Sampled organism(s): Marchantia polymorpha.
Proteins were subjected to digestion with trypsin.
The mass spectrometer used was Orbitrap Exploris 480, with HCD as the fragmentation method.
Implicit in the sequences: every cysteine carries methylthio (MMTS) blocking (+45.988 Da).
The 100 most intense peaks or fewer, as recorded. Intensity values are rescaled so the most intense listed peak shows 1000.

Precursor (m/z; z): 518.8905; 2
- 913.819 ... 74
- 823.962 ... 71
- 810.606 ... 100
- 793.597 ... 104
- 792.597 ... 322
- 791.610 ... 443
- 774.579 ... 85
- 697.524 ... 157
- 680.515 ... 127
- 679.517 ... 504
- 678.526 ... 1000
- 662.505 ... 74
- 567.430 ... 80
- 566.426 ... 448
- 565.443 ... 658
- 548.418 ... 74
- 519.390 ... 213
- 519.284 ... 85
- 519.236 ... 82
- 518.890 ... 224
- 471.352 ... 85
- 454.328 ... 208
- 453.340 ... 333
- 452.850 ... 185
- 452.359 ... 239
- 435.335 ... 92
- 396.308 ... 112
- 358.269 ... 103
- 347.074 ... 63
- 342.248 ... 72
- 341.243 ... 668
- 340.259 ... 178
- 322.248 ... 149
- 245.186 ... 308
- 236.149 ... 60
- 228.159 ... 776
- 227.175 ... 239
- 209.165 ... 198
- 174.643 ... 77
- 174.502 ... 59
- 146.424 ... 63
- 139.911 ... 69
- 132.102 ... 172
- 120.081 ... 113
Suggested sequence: LLLLLLLLI
Confidence in the match: low
Other possibilities: IILLLIIII [very low]; ILLLIIIII [very low]; LLLIIIIII [very low]
Observed mass: 1035.766 Da
Fragment matches (best match):
ion	m/z
y1	132.102
b2-H2O	209.165
b2	227.175
y2	245.186
b3-H2O	322.248
b3	340.259
y3	358.269
b4-H2O	435.335
b4	453.340
y4	471.352
prec++	518.890
prec++ 13C	519.390
b5-H2O	548.418
b5	566.426
b5 13C	567.430
b6	679.517
b6 13C	680.515
y6	697.524
b7-H2O	774.579
b7	792.597
b7 13C	793.597
y7	810.606